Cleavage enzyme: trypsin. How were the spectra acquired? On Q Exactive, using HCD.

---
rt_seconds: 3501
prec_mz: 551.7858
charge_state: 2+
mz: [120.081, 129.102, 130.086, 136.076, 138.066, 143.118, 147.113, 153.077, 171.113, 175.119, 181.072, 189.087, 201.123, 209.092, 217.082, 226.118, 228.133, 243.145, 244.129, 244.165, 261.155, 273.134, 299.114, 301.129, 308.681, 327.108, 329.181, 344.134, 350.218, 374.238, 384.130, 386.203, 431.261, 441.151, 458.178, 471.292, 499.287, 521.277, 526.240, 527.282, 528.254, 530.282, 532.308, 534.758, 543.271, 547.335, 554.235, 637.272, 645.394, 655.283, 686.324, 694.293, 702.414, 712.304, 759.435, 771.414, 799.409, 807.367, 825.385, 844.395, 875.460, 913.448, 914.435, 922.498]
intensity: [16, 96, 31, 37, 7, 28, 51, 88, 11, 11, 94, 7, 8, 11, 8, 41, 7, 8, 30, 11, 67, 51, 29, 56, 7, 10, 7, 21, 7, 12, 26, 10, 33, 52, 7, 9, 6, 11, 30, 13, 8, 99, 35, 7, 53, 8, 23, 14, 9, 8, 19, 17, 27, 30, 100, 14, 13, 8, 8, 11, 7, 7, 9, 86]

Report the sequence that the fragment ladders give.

The 2+ precursor at m/z 551.7858 corresponds to a neutral mass of 1101.557 Da.

y series (read from the C-terminus; start 19.018, water plus a proton):
y1 147.113: +128.095 = K
y2 261.155: +114.042 = N
y3 374.238: +113.083 = L/I
y4 431.261: +57.023 = G
y5 532.308: +101.047 = T
y6 645.394: +113.086 = L/I
y7 702.414: +57.020 = G
y8 759.435: +57.021 = G
y9 922.498: +163.063 = Y
MH+ - last y ion: 180.07 = H with the terminal +43.01

b-ion series, N-terminus onward, starting at 1.007 (a proton):
b1 181.072: +180.065 = H with the terminal +43.01
b2 344.134: +163.062 = Y
b? 458.178: +114.044 = maybe N, or G + G

Peptide match (+43.01)-HYGGLTGLNK; calc. mass 1101.557 Da. Telling L from I takes more than these masses.

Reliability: fairly high
Annotated peaks:
  147.113 y1
  261.155 y2
  374.238 y3
  431.261 y4
  532.308 y5
  645.394 y6
  702.414 y7
  759.435 y8
  922.498 y9
  181.072 b1
  344.134 b2
  458.178 b4
  129.102 y1-H2O
  130.086 y1-NH3
  243.145 y2-H2O
  244.129 y2-NH3
  153.077 a1
  543.271 parent-NH3^2
  143.118 int(GL-CO)
  171.113 int(GL)
  228.133 int(LN)
  329.181 int(GGLT)
  386.203 int(TGLN)
  136.076 imm. Y